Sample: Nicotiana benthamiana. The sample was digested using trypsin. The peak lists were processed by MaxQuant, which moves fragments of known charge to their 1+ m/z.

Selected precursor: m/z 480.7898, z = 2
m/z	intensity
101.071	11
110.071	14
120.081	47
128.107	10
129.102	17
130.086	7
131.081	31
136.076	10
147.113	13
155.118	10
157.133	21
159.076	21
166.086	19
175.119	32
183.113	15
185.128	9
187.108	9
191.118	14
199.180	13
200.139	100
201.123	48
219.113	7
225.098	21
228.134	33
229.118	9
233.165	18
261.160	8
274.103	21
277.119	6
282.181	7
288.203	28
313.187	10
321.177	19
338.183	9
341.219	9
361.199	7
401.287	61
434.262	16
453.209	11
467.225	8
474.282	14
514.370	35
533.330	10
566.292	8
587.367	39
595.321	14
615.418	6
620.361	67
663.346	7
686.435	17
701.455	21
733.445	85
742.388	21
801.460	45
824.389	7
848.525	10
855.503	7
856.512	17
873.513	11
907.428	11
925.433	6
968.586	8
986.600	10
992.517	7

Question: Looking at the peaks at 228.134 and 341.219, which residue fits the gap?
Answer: Taking the difference yields 113.085, in agreement with leucine or isoleucine (L/I), residue mass 113.084.

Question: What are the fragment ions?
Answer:
  147.113 y_1 +K
  321.177 y_3 +SS
  434.262 y_4 +L
  533.330 y_5 +V
  620.361 y_6 +S
  733.445 y_7 +I
  228.134 b_2 +NL
  341.219 b_3 +I
  129.102 y_1-H2O
  130.086 y_1-NH3
  200.139 a_2

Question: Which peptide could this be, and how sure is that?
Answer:
- NLISVLSSK (prob. 99%)

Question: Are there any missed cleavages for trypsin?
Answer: The peptide contains none.

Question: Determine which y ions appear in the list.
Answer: y1, y3, y4, y5, y6 and y7.

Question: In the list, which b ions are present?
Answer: b2 and b3.